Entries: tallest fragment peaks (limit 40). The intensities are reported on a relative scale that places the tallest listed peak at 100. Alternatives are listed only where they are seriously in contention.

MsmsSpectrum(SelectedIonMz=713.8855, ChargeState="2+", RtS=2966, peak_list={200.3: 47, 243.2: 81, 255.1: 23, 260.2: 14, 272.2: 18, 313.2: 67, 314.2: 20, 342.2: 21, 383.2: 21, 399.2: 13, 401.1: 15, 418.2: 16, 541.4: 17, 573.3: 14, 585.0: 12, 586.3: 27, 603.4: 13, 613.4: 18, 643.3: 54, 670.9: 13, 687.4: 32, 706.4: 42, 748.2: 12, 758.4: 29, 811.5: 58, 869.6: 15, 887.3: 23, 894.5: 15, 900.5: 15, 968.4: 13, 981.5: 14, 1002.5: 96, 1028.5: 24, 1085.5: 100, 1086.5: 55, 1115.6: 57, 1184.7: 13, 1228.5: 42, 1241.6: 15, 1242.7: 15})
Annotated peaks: 243.2: b_3, 260.2: y_2, 342.2: b_4, 399.2: b_5, 573.3: y_5, 687.4: y_6, 900.5: y_8, 1028.5: y_10, 1085.5: y_11, 1086.5: y_11 isotope, 1184.7: y_12, 1241.6: y_13, 1242.7: y_13 isotope
Possible peptides:
1) NAGVGGANVNVDVLK [0.99]
Calculated monoisotopic mass: 1425.7576 Da
Mass error: -0.8 ppm
Bond coverage: 8 of 14
Measured neutral mass: 1425.756 Da
Cleavage: one end was not made by the enzyme
Order not fixed by the main ion series: N1-A2, G6-A7, N8-V9, V11-V13, L14-K15

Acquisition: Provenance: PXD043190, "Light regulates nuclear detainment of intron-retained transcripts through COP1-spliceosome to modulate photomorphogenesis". Sampled organism(s): Arabidopsis thaliana. Experimental condition: genotype: DCS6 overexpression (YFP tag); treatment: immunoprecipitation bait DCS6 (YFP tag). The peptides come from proteins digested with trypsin. Recorded with HCD fragmentation (instrument: Orbitrap Fusion). Fragment tolerance: 0.5 m/z.